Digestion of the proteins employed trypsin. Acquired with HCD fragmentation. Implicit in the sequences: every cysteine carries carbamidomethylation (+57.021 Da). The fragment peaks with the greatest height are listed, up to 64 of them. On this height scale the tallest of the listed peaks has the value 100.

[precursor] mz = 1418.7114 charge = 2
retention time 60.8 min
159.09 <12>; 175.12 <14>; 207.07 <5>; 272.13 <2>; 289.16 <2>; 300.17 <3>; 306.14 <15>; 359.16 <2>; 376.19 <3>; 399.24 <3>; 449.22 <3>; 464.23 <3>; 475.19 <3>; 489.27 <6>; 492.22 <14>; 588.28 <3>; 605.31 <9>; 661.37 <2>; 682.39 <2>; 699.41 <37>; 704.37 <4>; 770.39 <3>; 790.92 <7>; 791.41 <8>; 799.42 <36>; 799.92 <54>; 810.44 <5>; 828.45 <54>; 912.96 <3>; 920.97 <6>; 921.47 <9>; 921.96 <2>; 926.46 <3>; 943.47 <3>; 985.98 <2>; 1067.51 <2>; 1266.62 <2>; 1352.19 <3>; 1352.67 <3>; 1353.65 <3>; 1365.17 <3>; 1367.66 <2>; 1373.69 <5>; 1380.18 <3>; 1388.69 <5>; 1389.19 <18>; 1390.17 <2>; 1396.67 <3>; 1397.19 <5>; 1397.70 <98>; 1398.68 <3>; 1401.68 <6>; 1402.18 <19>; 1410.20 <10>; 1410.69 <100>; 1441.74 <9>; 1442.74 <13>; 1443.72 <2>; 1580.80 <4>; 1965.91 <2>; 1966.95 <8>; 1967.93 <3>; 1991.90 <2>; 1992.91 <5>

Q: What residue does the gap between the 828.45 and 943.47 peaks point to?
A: Gap of 115.02 observed, consistent with residue mass 115.03 for aspartate (D).

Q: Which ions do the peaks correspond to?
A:
ion	m/z
imm. W	159.09
y1	175.12
b1	207.07
y2-17	272.13
y2	289.16
b2	306.14
y3-17	359.16
y3	376.19
int(VWL)	399.24
a3	464.23
y4	489.27
b3	492.22
b4	605.31
y6-17	682.39
y6	699.41
b5	704.37
y13-17^2	790.92
y13-17^2 13C	791.41
y13^2	799.42
y13^2 13C	799.92
y7-18	810.44
y7	828.45
y15^2	920.97
y15^2 13C	921.47
y8	943.47
precursor-17^2	1410.20
y12	1441.74
y12 13C	1442.74
y13-17	1580.80

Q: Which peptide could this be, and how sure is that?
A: [+43.0058]-YVWLVYEQDRPLKCDEPILSNR
Probability correct: 0.99
Next best: none

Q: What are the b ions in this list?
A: b1, b2, b3, b4 and b5.

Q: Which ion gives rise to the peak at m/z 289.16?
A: At m/z 289.16 the ion is y2, which denotes the last 2 residues (NR), charge 1+.

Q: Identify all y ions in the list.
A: y1, y2, y3, y4, y6, y7, y8, y12, y13 and y15.

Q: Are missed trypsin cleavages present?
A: missed=1; after K13.